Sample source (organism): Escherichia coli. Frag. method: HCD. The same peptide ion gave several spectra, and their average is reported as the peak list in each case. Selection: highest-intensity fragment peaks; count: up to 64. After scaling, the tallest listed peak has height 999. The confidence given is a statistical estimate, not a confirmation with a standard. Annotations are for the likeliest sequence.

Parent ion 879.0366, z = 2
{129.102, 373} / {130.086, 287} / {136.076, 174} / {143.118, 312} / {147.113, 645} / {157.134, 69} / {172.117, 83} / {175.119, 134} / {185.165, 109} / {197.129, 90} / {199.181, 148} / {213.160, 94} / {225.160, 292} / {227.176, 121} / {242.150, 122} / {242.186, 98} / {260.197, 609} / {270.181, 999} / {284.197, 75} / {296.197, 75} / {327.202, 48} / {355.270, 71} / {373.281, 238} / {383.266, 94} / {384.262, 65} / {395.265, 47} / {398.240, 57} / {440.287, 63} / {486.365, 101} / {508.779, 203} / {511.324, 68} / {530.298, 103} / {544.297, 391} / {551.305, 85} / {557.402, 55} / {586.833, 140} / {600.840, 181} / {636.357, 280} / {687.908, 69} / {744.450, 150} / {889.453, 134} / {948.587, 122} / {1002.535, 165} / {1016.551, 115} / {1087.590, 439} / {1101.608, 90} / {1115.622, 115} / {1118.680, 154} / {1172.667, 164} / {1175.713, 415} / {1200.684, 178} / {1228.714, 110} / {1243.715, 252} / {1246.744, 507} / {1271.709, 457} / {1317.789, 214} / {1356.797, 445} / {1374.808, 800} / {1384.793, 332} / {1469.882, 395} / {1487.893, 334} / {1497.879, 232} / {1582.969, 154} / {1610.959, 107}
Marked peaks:
395.265  y3
948.587  y9
1175.713  y12
1246.744  y13
1317.789  y14
1374.808  y15
687.908  y15++
1487.893  y16
744.450  y16++
270.181  b3
383.266  b4
440.287  b5
511.324  b6
143.118  a2
242.186  a3
355.270  a4
242.150  internal-LGA
284.197  internal-AVL
Top hit: VAVLGAAGGIGQALALLLK and a sodium ion in place of a proton (+21.982 Da), position not fixed by the fragments
Confidence: fairly confident, 90%
Not ruled out: -
From protein: Malate dehydrogenase (mdh, P61889) | Location: 3-21